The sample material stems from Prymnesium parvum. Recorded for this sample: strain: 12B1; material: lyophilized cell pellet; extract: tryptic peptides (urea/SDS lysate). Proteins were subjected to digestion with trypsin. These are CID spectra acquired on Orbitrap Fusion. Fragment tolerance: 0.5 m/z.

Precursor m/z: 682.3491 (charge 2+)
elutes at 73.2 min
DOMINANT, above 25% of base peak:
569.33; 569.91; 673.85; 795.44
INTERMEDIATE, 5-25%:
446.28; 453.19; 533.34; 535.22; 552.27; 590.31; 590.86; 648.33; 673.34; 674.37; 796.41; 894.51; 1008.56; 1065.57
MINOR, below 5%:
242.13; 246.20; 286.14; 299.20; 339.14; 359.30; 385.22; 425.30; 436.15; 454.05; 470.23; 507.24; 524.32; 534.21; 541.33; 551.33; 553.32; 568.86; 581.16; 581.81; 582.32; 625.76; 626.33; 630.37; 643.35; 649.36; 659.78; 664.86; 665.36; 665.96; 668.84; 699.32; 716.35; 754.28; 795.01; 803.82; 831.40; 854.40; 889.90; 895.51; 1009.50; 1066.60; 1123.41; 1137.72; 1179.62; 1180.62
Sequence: LANGNVFDSSLAR
Match confidence: 99%
PTMs: none; Explained intensity: 70%; Backbone bonds with an ion: 10 of 12; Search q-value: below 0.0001; Protein: peptidylprolyl isomerase (AB1Y20_005190, A0AB34J3K9); Location: 163-175; Residues the ladder does not order: L1-A2, A12-R13
Annotated peaks: 569.33 is b6, 795.44 is y7, 552.27 is b6-NH3, 796.41 is y7 M+1, 648.33 is y6, 590.31 is y11(2+), 894.51 is y8, 673.34 is precursor-H2O(2+), 533.34 is y5, 453.19 is b5-NH3, 1065.57 is y10, 446.28 is y4, 1008.56 is y9, 895.51 is y8 M+1, 359.30 is y3, 553.32 is b6-NH3 M+1, 831.40 is b8, 699.32 is b7-NH3, 649.36 is y6 M+1, 1179.62 is y11, 246.20 is y2, 1066.60 is y10 M+1, 470.23 is b5, 534.21 is y5 M+1, 1009.50 is y9 M+1, 299.20 is b3, 716.35 is b7, 454.05 is b5-NH3 M+1, 551.33 is b6-H2O, 1180.62 is y11 M+1, 630.37 is y6-H2O